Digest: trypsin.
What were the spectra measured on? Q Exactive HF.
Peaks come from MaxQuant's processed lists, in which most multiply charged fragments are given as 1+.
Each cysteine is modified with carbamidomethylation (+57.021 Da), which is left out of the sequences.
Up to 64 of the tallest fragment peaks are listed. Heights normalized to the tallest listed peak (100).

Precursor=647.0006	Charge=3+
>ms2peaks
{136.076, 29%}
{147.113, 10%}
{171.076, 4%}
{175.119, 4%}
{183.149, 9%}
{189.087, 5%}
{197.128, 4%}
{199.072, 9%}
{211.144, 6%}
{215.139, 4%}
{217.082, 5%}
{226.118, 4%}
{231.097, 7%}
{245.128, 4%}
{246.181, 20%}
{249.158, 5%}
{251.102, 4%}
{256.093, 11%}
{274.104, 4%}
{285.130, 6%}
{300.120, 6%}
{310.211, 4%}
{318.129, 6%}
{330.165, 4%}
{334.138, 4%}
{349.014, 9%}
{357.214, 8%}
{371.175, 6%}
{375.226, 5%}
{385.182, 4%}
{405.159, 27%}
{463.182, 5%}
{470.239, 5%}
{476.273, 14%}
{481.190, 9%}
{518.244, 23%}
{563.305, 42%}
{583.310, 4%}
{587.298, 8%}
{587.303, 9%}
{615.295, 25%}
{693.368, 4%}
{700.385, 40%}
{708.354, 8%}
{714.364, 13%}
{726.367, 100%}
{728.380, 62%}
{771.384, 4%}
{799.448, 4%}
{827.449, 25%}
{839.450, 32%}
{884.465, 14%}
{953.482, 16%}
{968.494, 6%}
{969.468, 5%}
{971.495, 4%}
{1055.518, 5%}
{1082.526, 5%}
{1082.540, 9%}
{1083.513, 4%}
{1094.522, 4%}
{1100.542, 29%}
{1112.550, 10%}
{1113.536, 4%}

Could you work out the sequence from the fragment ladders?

The 3+ precursor at m/z 647.0006 corresponds to a neutral mass of 1937.980 Da.

y ladder, starting at 19.018 for water plus a proton, read from the C-terminus:
y1 147.113: +128.095 = K
y2 246.181: +99.068 = V
y3 375.226: +129.045 = E
y4 476.273: +101.047 = T
y5 563.305: +87.032 = S
y6 726.367: +163.062 = Y
y7 839.450: +113.083 = L/I
y8 968.494: +129.044 = E
y9 1055.518: +87.024 = S
y10 1112.550: +57.032 = G
MH+ minus the last y ion: 826.44 = an open gap

b series, read from the N-terminus, starting from a proton (1.007):
b2 211.144: +210.137 = a gap consistent with L/I + P
b4 518.244: +307.100 = a gap consistent with C(+57.02) + F
b5 615.295: +97.051 = P
b6 728.380: +113.085 = L/I
b7 827.449: +99.069 = V
b8 884.465: +57.016 = G
b9 971.495: +87.030 = S
b10 1100.542: +129.047 = E

That gives [210.137][307.100]PLVGSELYSTEVK; these steps do not settle the rest. I and L are not distinguished.

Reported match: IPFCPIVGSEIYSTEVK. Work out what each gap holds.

Gap 210.137 -> IP (210.137)
Gap 307.100 -> FC(+57.02) (307.099)
Its calculated mass is 1937.981 Da, and the precursor gives 1937.980.

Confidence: 0.98
Peak identities: 726.367: y_6, 728.380: b_6, 563.305: y_5, 700.385: a_6, 839.450: y_7, 1100.542: b_10, 136.076: imm. Y, 405.159: internal PFC, 615.295: b_5, 827.449: b_7, 518.244: b_4, 246.181: y_2, 953.482: b_9-H2O, 884.465: b_8, 476.273: y_4, 714.364: internal PFCPIV, 256.093: internal GSE-H2O, 147.113: y_1, 1112.550: y_10, 587.303: a_5, 481.190: internal YSTE, 183.149: a_2, 199.072: internal SE-H2O, 1082.540: b_10-H2O, 357.214: y_3-H2O, 708.354: y_6-H2O, 231.097: internal TE, 300.120: internal STE-H2O, 968.494: y_8, 371.175: internal CPI, 318.129: internal STE, 211.144: b_2, 217.082: internal SE, 189.087: internal ST, 1055.518: y_9, 375.226: y_3, 971.495: b_9, 251.102: internal YS, 330.165: internal SEI, 274.104: internal GSE, 245.128: internal PF, 583.310: internal PIVGSE, 171.076: internal ST-H2O, 310.211: internal PIV